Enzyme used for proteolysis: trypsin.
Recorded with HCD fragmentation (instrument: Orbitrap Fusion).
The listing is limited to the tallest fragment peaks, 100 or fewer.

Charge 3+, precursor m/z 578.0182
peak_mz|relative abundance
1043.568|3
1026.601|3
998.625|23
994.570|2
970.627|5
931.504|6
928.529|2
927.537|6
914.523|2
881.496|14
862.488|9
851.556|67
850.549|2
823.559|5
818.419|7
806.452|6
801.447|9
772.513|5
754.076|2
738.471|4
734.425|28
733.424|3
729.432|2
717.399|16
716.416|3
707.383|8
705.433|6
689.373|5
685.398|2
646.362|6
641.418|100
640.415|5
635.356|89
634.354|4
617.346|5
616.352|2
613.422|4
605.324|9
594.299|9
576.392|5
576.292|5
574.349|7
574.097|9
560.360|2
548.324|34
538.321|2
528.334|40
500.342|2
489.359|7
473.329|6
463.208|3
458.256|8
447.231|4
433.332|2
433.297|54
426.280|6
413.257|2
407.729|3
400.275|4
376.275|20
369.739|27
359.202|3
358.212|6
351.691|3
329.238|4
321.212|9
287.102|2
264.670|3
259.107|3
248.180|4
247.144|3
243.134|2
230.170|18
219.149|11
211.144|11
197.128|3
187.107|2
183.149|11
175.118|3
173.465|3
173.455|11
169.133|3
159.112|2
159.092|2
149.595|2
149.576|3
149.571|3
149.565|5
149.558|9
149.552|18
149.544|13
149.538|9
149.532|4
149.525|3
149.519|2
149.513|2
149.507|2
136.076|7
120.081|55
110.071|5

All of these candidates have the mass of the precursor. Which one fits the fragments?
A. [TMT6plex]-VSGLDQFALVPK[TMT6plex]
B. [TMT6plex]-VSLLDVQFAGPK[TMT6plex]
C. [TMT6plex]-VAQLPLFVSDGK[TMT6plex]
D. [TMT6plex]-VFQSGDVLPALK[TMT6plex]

C

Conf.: 99%
Fragment matches:
y1 +K[TMT6plex]	376.28
y2 +G	433.30
y3 +D	548.32
y4 +S	635.36
y5 +V	734.43
y6 +F	881.50
y7 +L	994.57
b1 +[TMT6plex]-V	329.24
b2 +A	400.28
b3 +Q	528.33
b4 +L	641.42
b5 +P	738.47
b6 +L	851.56
b7 +F	998.63
y4-18	617.35
y5-18	716.42
y5-17	717.40
y5-17(2+)	359.20
a3	500.34
a4	613.42
a6	823.56
a7	970.63
internal VS-28	159.11
internal LP-28	183.15
internal VS	187.11
internal LP	211.14
internal FV-28	219.15
internal FV	247.14
internal PLF	358.21
F immonium	120.08
cleaved tag	230.17